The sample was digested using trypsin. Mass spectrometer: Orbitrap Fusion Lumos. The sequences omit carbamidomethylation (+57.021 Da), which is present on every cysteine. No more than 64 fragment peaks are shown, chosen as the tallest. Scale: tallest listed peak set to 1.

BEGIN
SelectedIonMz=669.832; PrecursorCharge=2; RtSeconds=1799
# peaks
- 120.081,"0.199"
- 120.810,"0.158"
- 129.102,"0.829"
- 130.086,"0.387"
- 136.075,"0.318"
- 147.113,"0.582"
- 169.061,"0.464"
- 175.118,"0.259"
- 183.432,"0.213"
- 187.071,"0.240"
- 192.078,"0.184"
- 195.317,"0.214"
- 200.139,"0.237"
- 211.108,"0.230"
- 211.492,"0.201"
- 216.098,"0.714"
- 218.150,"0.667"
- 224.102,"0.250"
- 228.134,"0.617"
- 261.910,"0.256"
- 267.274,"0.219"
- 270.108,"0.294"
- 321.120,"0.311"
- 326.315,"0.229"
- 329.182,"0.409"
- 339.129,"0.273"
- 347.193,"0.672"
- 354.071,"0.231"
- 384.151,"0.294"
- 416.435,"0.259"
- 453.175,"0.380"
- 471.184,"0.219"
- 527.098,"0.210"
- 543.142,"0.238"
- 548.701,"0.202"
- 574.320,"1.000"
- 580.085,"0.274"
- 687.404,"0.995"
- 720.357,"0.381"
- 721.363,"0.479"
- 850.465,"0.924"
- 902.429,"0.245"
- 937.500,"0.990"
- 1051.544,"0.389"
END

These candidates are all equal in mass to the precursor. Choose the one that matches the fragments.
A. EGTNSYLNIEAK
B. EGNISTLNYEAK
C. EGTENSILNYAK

A, peptide EGTNSYLNIEAK. Ion types: b and y; matched: 9 for A, 4 for B and 4 for C.

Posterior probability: 0.99
Assigned peaks: 147.113: y1 | 218.150: y2 | 347.193: y3 | 574.320: y5 | 687.404: y6 | 850.465: y7 | 937.500: y8 | 1051.544: y9 | 187.071: b2 | 129.102: y1-H2O | 130.086: y1-NH3 | 200.139: y2-H2O | 329.182: y3-H2O | 169.061: b2-H2O | 270.108: b3-H2O | 384.151: b4-H2O | 471.184: b5-H2O | 216.098: TN internal | 228.134: LN internal | 136.075: immonium Y